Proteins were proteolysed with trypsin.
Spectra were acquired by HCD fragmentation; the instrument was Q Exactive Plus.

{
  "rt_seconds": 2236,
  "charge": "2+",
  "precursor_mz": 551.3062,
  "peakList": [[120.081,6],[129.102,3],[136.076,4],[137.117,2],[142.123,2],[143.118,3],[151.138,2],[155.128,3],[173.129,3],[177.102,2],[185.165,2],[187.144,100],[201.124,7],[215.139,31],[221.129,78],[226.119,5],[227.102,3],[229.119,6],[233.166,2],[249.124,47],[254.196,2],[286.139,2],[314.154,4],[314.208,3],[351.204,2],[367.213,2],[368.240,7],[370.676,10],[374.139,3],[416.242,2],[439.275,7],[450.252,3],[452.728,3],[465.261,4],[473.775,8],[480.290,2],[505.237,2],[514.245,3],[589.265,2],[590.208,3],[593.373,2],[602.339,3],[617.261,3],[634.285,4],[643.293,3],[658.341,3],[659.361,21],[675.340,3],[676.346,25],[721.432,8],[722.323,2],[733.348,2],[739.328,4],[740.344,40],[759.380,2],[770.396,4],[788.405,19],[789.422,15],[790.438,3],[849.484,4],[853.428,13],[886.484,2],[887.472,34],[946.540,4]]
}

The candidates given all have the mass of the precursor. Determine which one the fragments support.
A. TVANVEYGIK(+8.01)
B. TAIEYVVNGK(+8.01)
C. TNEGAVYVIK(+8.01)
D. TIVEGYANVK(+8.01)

(D)
In terms of matched b and y ions, the counts are 2 for A, 2 for B, 1 for C and 10 for D.

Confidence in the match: secure
Fragment matches:
mz,ion
136.076,imm. Y
137.117,y(1)-H2O
155.128,y(1)
187.144,a(2)
215.139,b(2)
254.196,y(2)
286.139,int VEG
314.208,b(3)
368.240,y(3)
439.275,y(4)
602.339,y(5)
659.361,y(6)
770.396,y(7)-H2O
788.405,y(7)
887.472,y(8)